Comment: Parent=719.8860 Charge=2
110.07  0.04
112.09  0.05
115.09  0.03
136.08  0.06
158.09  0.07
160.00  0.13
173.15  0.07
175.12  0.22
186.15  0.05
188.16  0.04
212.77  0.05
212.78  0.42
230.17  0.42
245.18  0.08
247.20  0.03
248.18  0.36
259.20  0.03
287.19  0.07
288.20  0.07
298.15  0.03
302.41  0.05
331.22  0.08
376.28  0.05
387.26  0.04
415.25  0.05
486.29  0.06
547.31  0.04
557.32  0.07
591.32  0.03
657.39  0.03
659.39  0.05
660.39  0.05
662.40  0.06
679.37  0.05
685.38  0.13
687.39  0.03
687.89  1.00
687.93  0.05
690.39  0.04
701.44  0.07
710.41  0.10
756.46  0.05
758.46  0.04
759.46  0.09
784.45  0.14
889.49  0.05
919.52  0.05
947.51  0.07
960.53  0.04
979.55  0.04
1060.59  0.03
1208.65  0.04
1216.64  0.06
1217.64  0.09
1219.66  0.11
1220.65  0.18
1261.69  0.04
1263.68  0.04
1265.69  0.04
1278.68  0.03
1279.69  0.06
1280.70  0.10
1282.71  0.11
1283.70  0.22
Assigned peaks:
mz,ion
112.09,imm(R-NH3)
136.08,imm(Y)
158.09,y1-NH3+
175.12,y1+
230.17,cleaved tag
259.20,a1+
287.19,b1+
387.26,a2+
415.25,b2+
486.29,b3+
557.32,b4+
591.32,y5-CH4SO+
657.39,a5+
685.38,b5+
687.89,parent-CH4SO++
690.39,y6-CH4SO+
756.46,a6+
784.45,b6+
889.49,y8-CH4SO+
919.52,a7+
947.51,b7+
960.53,y9-CH4SO+
1060.59,b8+
Proposed peptides:
  [TMT6plex]-GQAAQVYIGM[Oxidation]R: high
Chemical formula: C59[13C]4H104N17[15N]O18S
Mass error: -1.9 ppm
Bonds covered: 9 of 10
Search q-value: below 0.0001
Taxon: Synechococcus elongatus
Observed mass: 1437.757 Da

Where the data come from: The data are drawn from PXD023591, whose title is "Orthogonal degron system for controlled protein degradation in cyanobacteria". The sample was obtained from Synechococcus elongatus PCC 7942 = FACHB-805. Proteolysis was carried out with trypsin.